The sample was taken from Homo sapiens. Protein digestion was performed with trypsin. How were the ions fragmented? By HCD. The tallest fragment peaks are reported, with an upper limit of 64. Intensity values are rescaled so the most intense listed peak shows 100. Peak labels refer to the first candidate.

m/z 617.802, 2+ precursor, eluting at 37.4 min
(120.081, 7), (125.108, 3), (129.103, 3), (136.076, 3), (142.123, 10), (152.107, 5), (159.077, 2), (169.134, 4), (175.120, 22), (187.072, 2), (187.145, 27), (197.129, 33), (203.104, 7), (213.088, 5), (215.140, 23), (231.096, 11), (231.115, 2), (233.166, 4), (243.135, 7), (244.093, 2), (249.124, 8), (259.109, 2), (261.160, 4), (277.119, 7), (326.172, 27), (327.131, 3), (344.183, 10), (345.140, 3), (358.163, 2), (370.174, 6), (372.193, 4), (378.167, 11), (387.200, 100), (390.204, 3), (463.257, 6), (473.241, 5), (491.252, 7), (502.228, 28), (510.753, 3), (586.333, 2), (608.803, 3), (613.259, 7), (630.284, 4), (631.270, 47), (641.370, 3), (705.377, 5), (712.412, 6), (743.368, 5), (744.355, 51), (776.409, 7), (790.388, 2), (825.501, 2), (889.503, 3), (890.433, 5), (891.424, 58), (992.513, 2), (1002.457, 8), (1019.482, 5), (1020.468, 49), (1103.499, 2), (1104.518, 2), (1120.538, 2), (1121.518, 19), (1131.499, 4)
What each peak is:
ion	m/z
y1	175.120
y3	387.200
y4	502.228
y5	631.270
y6	744.355
y7	891.424
y8	1020.468
y9	1121.518
b2	215.140
b3	344.183
b4	491.252
y3-NH3	370.174
y5-H2O	613.259
y8-H2O	1002.457
y9-H2O	1103.499
b2-H2O	197.129
b3-H2O	326.172
b4-H2O	473.241
a2	187.145
a4	463.257
precursor-H2O++	608.803
int TE-CO	203.104
int DP	213.088
int TE	231.096
int FL-CO	233.166
int LQ(deam)	243.135
int EF-CO	249.124
int EF-H2O	259.109
int FL	261.160
int EF	277.119
int LQ(deam)D	358.163
int EFL-H2O	372.193
int TEF	378.167
int EFL	390.204
immonium F	120.081
First choice: LTEFLQ(deam)DPDR
Probability correct: 0.99
Formula: C54H83N13O20
Matched intensity: 86%
Bonds covered: 8 of 9
Protein's organism: Homo sapiens
Measured neutral mass: 1233.589 Da
Order not fixed by the main ion series: P8-D9